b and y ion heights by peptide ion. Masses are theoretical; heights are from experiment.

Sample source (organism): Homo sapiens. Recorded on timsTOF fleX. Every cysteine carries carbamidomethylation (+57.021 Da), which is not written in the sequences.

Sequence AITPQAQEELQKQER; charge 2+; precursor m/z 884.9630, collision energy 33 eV
304.162	999	y2
511.287	781	b5
688.374	672	y5
1187.601	672	y9
1258.639	200	y10
1465.765	164	b13

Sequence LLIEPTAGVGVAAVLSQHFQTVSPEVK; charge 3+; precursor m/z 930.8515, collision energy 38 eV
340.259	508	b3
469.302	647	b4
472.277	344	y4
559.309	639	y5
667.403	393	b6
835.449	622	y15++
887.483	401	y8
894.529	344	b9
920.502	688	y17++
949.013	434	y18++
998.547	565	y19++
1016.565	549	b20++
1027.057	770	y20++
1116.623	999	b22++
1161.626	745	y23++
1226.148	500	y24++
1282.690	712	y25++
1386.701	279	y12

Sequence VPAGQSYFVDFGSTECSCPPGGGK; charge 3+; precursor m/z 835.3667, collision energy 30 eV
415.230	175	y5
453.246	319	b5
512.283	999	y6
524.713	381	y10++
575.237	422	y11++
618.753	51	y12++
672.313	371	y7
703.341	221	b7
720.798	371	y14++
759.345	386	y8
778.311	108	y15++
827.845	247	y16++
850.409	381	b8
919.376	196	y9
949.478	129	b9
1048.419	165	y10
1064.505	258	b10
1211.573	355	b11
1268.595	93	b12
1293.520	288	y13
1456.674	360	b14

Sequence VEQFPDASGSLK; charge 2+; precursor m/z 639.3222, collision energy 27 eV
357.177	767	b3
404.250	654	y4
491.282	563	y5
504.245	520	b4
562.320	415	y6
677.346	676	y7
774.399	999	y8
787.362	408	b7
921.468	900	y9
1049.526	338	y10

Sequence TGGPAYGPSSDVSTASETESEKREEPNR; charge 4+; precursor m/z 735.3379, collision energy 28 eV
216.098	911	b3
547.251	683	b6
572.789	658	y9++
637.310	999	y10++
687.834	772	y11++
795.871	962	y13++
881.914	493	y15++
925.430	556	y16++
1168.036	784	y21++
1196.547	556	y22++

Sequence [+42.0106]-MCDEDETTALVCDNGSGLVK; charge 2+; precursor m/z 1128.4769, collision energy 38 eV
560.340	555	y6
693.185	555	b5
789.410	908	y8
822.228	555	b6
923.276	504	b7
949.441	757	y9
1048.509	999	y10
1095.360	404	b9
1161.593	555	y11
1208.445	333	b10
1232.630	232	y12
1307.513	414	b11
1333.678	182	y13
1563.768	394	y15

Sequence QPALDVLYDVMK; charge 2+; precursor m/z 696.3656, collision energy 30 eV
226.119	999	b2
297.156	538	b3
410.240	269	b4
492.249	192	y4
624.335	400	b6
655.312	492	y5
768.396	653	y6
867.464	284	y7
982.491	438	y8
1095.575	461	y9

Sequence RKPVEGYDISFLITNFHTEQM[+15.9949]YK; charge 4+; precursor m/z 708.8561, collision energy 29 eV
143.105	47	b2++
457.212	335	y3
473.243	999	b8++
529.785	398	b9++
573.301	445	b10++
585.270	246	y4
610.367	272	b5
646.835	445	b11++
703.377	424	b12++
714.335	324	y11++
770.877	272	y12++
815.360	246	y6
830.452	194	b7
844.411	455	y13++
944.469	476	y15++
945.479	471	b8
952.419	214	y7
1001.983	267	y16++
1145.595	131	b10

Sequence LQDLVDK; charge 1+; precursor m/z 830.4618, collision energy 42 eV
242.150	560	b2
357.177	648	b3
361.208	758	y3
470.261	670	b4
474.292	999	y4
569.329	439	b5
589.319	746	y5
684.356	889	b6
717.378	549	y6

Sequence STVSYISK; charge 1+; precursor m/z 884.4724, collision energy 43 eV
347.229	319	y3
375.187	999	b4
510.292	489	y4
538.251	489	b5
651.335	269	b6
738.367	468	b7

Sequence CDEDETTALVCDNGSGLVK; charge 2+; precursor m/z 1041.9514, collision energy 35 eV
503.319	999	y5
520.134	292	b4
649.177	646	b5
674.383	779	y7
750.225	609	b6
851.272	219	b7
922.309	609	b8
949.441	585	y9
1048.509	463	y10
1134.462	353	b10
1161.593	487	y11

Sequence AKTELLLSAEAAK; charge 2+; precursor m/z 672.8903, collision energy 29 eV
418.230	639	y4
430.230	288	b4
489.267	496	y5
543.314	999	b5
576.299	733	y6
656.398	568	b6
689.383	661	y7
802.467	388	y8
915.551	474	y9
1044.594	237	y10
1127.631	316	b11
1145.641	496	y11
1198.668	129	b12

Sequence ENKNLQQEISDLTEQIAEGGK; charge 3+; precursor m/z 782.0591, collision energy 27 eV
204.134	666	y2
372.188	366	b3
390.198	487	y4
416.214	471	y8++
461.235	609	y5
466.738	861	y9++
492.741	455	b8++
549.283	999	b9++
574.320	861	y6
592.799	804	b10++
624.309	374	y12++
650.312	439	b11++
680.851	171	y13++
702.378	463	y7
706.854	601	b12++
727.373	341	b6
757.378	414	b13++
821.900	926	b14++
831.421	292	y8
855.432	455	b7
873.431	804	y16++
885.929	569	b15++
932.468	593	y9
942.471	755	b16++
977.989	707	b17++
984.474	300	b8
1042.511	309	b18++
1045.552	674	y10
1071.021	707	b19++
1097.559	666	b9
1160.579	252	y11
1247.611	252	y12
1299.618	390	b11
1489.738	260	y14

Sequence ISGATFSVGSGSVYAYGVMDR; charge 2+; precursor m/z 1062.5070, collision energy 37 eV
329.182	388	b4
421.186	999	y3
430.230	611	b5
577.276	708	y5
577.298	805	b6
664.330	330	b7
740.340	107	y6
763.398	446	b8
811.377	514	y7
974.440	562	y8
1073.508	427	y9
1150.574	87	b13
1217.562	572	y11
1361.615	184	y13